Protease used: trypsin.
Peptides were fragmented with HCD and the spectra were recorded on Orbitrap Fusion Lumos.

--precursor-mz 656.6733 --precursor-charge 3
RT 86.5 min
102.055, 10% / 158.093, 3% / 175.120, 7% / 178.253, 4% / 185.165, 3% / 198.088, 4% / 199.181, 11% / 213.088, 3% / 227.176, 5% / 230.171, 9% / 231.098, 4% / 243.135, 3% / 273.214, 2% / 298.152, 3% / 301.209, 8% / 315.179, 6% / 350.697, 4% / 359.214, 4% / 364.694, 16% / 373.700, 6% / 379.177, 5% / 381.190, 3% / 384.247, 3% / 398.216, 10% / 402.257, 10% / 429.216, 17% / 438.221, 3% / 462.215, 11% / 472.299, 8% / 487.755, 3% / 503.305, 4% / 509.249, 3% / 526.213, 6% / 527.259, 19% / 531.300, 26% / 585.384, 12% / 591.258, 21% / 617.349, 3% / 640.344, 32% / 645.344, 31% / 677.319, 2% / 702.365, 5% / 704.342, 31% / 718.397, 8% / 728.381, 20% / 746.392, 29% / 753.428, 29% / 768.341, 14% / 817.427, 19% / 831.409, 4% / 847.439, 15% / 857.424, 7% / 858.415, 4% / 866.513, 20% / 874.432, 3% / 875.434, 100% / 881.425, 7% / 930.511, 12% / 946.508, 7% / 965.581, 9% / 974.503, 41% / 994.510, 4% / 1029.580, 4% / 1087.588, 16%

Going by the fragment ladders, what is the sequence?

Precursor neutral mass is 1966.998 Da (m/z 656.6733, charge state 3+).

For the y series, read from the C-terminus and start from water plus a proton (19.018):
y1 175.120: +156.102 = R
y3 379.177: +204.057 = a gap consistent with G + M(+15.99)
y4 526.213: +147.036 = M(+15.99)
y6 768.341: +242.128 = a gap consistent with E + L/I
y7 881.425: +113.084 = L/I
y8 994.510: +113.085 = L/I
What remains between the final y ion and the whole peptide (MH+)? 973.50 = unidentified residues

The b ladder begins at 1.007 (a proton) and is read from the N-terminus:
b1 301.209: +300.202 = A with the terminal +229.16
b2 402.257: +101.048 = T
b3 531.300: +129.043 = E
b4 645.344: +114.044 = N
b5 746.392: +101.048 = T
b6 875.434: +129.042 = E
b7 974.503: +99.069 = V
b8 1087.588: +113.085 = L/I

Putting the steps together: (+229.16)-ATENTEVLL<gap 242.128>M(+15.99)<gap 204.057>R. This is not a full sequence. Any L could be I.

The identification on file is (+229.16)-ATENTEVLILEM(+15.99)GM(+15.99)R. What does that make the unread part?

Gap 242.128 -> LE (242.127)
Gap 204.057 -> GM(+15.99) (204.057)
The whole peptide comes to 1966.991 Da, against 1966.998 measured.

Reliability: 0.99
Fragment ions: 875.43 is b(6), 974.50 is b(7), 704.34 is y(6)-CH4SO, 645.34 is b(4), 746.39 is b(5), 531.30 is b(3), 591.26 is y(5)-CH4SO, 728.38 is b(5)-H2O, 817.43 is y(7)-CH4SO, 1087.59 is b(8), 847.44 is a(6), 768.34 is y(6), 930.51 is y(8)-CH4SO, 462.22 is y(4)-CH4SO, 199.18 is internal-LI-CO, 102.06 is imm. E, 402.26 is b(2), 230.17 is tag ion, 301.21 is b(1), 718.40 is a(5), 857.42 is b(6)-H2O, 881.43 is y(7), 946.51 is a(7), 175.12 is y(1), 315.18 is y(3)-CH4SO, 526.21 is y(4), 379.18 is y(3), 227.18 is internal-LI, 1029.58 is y(9)-CH4SO, 231.10 is internal-TE, 858.42 is b(6)-NH3, 994.51 is y(8), 503.31 is a(3), 617.35 is a(4), 384.25 is b(2)-H2O, 243.14 is internal-LE, 213.09 is internal-TE-H2O, 158.09 is y(1)-NH3, 273.21 is a(1)